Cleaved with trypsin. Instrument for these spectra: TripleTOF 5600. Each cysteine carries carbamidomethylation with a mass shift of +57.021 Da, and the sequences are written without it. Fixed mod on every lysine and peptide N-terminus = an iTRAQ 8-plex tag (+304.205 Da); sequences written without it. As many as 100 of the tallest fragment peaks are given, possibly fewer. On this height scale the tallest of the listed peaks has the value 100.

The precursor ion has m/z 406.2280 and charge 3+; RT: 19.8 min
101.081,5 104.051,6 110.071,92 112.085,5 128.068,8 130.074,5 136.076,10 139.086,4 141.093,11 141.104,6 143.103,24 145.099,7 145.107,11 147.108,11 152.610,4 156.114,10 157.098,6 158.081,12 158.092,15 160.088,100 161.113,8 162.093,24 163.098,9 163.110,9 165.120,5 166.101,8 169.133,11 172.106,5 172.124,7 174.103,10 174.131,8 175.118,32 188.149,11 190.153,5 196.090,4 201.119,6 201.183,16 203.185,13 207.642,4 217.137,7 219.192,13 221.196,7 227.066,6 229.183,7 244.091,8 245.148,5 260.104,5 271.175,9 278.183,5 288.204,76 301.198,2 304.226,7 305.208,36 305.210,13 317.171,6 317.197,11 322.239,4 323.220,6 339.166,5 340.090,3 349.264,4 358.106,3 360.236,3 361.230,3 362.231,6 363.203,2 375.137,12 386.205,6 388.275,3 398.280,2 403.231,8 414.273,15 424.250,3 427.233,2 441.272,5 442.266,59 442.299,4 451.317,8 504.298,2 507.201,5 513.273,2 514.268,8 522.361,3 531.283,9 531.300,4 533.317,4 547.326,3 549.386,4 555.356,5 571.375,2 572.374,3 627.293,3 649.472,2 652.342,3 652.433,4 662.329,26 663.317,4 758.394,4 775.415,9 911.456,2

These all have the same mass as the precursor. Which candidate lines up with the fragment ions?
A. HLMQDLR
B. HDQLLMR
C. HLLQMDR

Best fit: A
For the b and y ions, the match counts are 9 for A, 3 for B and 6 for C.

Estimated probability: 99%
Peaks accounted for: y1 = 175.12; y2 = 288.20; y3 = 403.23; y4 = 531.28; y5 = 662.33; y6 = 775.42; b1 = 442.27; b2 = 555.36; b2^2+ = 278.18; y1-17 = 158.09; y2-17 = 271.18; y3-17 = 386.21; y4-18 = 513.27; y4-17 = 514.27; y6-17 = 758.39; b5-18 = 911.46; a1 = 414.27; internal-MQD = 375.14; M immonium = 104.05; H immonium = 110.07; tag ion = 305.21